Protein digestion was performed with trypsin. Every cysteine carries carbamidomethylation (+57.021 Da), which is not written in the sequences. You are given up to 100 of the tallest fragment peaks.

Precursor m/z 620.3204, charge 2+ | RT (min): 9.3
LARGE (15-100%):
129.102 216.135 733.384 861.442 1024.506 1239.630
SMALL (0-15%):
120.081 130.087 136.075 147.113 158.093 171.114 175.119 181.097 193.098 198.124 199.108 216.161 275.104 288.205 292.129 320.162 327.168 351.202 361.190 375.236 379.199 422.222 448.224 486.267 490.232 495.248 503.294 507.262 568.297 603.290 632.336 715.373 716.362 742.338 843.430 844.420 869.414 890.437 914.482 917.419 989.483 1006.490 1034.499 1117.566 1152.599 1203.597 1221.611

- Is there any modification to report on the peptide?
  The answer is no.

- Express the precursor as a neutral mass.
  First m/z − 1.00728, then × 2: 1238.626 Da.

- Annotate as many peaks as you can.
  * 175.119 = y1
* 288.205 = y2
* 375.236 = y3
* 503.294 = y4
* 632.336 = y5
* 733.384 = y6
* 861.442 = y7
* 1024.506 = y8
* 1152.599 = y9
* 216.135 = b2
* 379.199 = b3
* 507.262 = b4
* 158.093 = y1-NH3
* 486.267 = y4-NH3
* 715.373 = y6-H2O
* 716.362 = y6-NH3
* 843.430 = y7-H2O
* 844.420 = y7-NH3
* 422.222 = y7-H2O 2+
* 1006.490 = y8-H2O
* 568.297 = y9-NH3 2+
* 198.124 = b2-H2O
* 199.108 = b2-NH3
* 361.190 = b3-H2O
* 490.232 = b4-NH3
* 351.202 = a3
* 1239.630 = prec
* 292.129 = internal-YQ
* 136.075 = imm(Y)

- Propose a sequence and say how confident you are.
  #1 SKYQTEQSLR 99%